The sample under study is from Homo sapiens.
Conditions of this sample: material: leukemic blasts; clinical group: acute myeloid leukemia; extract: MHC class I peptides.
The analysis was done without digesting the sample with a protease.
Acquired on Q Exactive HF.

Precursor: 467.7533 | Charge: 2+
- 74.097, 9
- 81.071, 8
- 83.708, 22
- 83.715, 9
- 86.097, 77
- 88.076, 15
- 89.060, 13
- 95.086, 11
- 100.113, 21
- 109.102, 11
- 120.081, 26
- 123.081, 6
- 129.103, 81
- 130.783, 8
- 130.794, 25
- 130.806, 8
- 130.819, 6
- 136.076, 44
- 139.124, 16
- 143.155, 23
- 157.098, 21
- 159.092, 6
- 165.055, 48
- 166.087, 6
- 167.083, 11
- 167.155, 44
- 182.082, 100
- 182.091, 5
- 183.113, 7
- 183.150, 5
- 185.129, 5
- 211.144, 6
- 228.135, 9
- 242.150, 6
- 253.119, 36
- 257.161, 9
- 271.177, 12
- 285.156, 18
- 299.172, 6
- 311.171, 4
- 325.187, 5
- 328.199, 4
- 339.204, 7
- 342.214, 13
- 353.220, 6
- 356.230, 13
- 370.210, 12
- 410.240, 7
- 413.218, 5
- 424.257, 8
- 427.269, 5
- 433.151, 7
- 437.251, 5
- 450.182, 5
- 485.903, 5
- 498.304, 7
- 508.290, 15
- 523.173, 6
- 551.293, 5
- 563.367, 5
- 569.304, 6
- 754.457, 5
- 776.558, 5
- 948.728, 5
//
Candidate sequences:
1. GVAGVGAGLAY (confidence 99%)
Precursor mass error: +0.1 ppm | Backbone bonds with an ion: 6 of 10 | Protein: Induced myeloid leukemia cell differentiation protein Mcl-1 (MCL1, Q07820) | Protein's organism: Homo sapiens | Order not fixed by the main ion series: G1-V2, V5-G8
Peak identities: {"y1": 182.082, "a2": 129.103, "imm(L/I)": 86.097, "imm(Y)": 136.076, "y2": 253.119, "b2": 157.098, "b4": 285.156, "a4": 257.161, "b3": 228.135, "internal-AGL": 242.150, "b8": 569.304, "internal-GAGL": 299.172, "internal-LA": 185.129}